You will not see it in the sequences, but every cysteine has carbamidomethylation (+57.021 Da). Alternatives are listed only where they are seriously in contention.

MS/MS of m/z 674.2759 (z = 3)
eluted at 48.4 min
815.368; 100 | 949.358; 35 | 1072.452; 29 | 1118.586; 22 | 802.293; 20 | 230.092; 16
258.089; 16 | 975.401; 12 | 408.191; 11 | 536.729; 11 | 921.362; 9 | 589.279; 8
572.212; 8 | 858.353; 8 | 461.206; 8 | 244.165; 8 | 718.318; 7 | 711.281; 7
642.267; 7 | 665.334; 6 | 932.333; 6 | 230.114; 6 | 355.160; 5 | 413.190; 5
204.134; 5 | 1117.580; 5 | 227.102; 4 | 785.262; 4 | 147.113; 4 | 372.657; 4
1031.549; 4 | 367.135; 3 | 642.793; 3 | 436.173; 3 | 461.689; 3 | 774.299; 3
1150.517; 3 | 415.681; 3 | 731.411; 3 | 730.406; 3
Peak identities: 147.113: y1 | 227.102: int PE | 244.165: y2 | 258.089: int PC | 355.160: int PEQ | 367.135: int HND | 408.191: y7(2+) | 413.190: b3 | 536.729: y9(2+) | 572.212: int PEQGC | 589.279: y5 | 642.267: b5 | 718.318: y6 | 774.299: a6 | 785.262: b6-NH3 | 802.293: b6 | 815.368: y7 | 921.362: a7 | 932.333: b7-NH3 | 949.358: b7 | 975.401: y8 | 1072.452: y9
Proposed peptides:
* FQHNDCFPCPEQGCPK (99%)
Chemical formula: C85H121N25O27S3; Theoretical neutral mass: 2019.8026 Da; Share of listed intensity explained: 74%

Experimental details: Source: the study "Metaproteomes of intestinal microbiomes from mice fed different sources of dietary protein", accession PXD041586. The sample: strain: C57BL/6J; material: feces; treatment: 20% casein protein diet. The digestion used trypsin. MS2 spectra: HCD, acquired on Q Exactive HF.